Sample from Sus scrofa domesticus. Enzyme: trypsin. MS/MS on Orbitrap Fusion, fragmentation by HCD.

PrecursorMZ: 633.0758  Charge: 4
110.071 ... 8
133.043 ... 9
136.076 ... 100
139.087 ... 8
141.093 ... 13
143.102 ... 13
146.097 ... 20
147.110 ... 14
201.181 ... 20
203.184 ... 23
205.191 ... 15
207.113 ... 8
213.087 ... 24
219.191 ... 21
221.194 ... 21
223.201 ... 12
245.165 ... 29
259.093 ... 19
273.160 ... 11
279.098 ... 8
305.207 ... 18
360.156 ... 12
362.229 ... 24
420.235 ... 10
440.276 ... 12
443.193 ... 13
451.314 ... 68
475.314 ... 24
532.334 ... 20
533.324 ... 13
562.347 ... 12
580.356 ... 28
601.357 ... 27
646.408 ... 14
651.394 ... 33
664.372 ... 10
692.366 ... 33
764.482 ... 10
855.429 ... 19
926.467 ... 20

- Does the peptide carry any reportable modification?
  Yes. To report: an iTRAQ 8-plex tag on the N-terminus, carbamidomethylation on C4 and an iTRAQ 8-plex tag on K17.

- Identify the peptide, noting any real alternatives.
  [iTRAQ8plex]-GIGC[Carbamidomethyl]YAYDTPDFTLAEK[iTRAQ8plex]
Confidence: almost certain

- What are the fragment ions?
  136.076 = immonium Y; 451.314 = y1; 692.366 = b4; 651.394 = y3; 580.356 = y2; 362.229 = b1; 475.314 = b2; 213.087 = internal PD; 532.334 = b3; 926.467 = b6; 855.429 = b5; 562.347 = y2-18; 664.372 = a4; 764.482 = y4; 133.043 = immonium C(cam); 279.098 = internal YD

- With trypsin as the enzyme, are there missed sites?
  No missed cleavages.

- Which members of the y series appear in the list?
  y1, y2, y3 and y4.

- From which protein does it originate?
  Nebulin isoform 3 (A0A481BBQ7), residues 5318 to 5334; number of other genes with the same peptide: 83.

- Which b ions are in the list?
  b1, b2, b3, b4, b5 and b6.